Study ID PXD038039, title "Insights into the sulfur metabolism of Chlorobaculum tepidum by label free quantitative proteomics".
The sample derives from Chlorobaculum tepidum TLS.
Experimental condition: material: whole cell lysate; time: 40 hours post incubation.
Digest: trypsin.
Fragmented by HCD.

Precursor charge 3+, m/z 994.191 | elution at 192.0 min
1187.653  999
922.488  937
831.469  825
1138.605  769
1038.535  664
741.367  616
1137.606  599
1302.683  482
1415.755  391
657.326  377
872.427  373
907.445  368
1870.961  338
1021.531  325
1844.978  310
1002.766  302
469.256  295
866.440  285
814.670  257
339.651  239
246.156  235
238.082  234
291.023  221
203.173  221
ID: AIHFGGGTPSLVPPSFIDGWLSQISGIAR
Est. probability: 0.90
Also possible: none
PTMs: none | Formula: C138H210N36O38 | Calculated monoisotopic mass: 2979.5607 Da | Backbone bonds with an ion: 9 of 28 | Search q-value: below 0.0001 | Source protein: Heme chaperone HemW (CT2010, Q8KAY8) | Order not fixed by the main ion series: A1-F4, G5-T8, P9-L11, P13-F16, G19-L21, S22-I27, A28-R29
Assignments:
ion	m/z
y2	246.156
y8	831.469
y11	1187.653
y12	1302.683
y13	1415.755
y17(2+)	922.488
b4	469.256
b8	741.367
b11	1038.535
b12	1137.606
b10-H2O	907.445
int. PPSFID	657.326
b12+i	1138.605